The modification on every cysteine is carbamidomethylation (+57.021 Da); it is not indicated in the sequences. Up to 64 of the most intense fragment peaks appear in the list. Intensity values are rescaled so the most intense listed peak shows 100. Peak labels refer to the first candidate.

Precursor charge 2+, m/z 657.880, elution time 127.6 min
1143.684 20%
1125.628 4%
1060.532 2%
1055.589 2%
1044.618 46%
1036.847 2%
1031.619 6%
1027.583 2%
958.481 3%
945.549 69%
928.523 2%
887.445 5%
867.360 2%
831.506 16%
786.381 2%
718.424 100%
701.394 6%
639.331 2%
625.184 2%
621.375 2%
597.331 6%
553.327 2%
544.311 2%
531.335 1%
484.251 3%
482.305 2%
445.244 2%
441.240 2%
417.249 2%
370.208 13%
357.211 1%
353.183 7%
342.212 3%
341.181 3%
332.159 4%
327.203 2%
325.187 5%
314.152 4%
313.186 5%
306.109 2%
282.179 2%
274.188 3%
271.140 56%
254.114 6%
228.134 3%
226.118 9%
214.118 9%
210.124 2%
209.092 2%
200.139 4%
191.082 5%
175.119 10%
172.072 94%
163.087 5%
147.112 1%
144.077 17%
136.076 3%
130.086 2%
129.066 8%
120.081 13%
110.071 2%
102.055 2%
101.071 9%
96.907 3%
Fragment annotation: 175.119 (y1), 274.188 (y2), 621.375 (y5), 718.424 (y6), 831.506 (y7), 945.549 (y8), 1044.618 (y9), 1143.684 (y10), 172.072 (b1), 271.140 (b2), 370.208 (b3), 484.251 (b4), 597.331 (b5), 701.394 (y6-NH3), 928.523 (y8-NH3), 1027.583 (y9-NH3), 254.114 (b2-NH3), 353.183 (b3-NH3), 144.077 (a1), 342.212 (a3), 200.139 (int. NI-CO), 214.118 (int. VN), 228.134 (int. NI), 313.186 (int. VVN), 314.152 (int. PSF-H2O), 325.187 (int. NIP), 327.203 (int. VNI), 332.159 (int. PSF), 445.244 (int. IPSF), 544.311 (int. PSFIV), 101.071 (Imm-Q), 120.081 (Imm-F)
Top hit: (+43.01)-QVVNIPSFIVR
P(correct): 90%
Calculated monoisotopic mass: 1313.7456 Da | Share of listed intensity explained: 86% | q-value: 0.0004

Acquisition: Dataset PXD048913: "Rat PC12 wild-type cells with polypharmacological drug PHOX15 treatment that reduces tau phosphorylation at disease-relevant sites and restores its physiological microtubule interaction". Species of origin: Rattus norvegicus. The digest was prepared with trypsin. Instrument for these spectra: Q Exactive.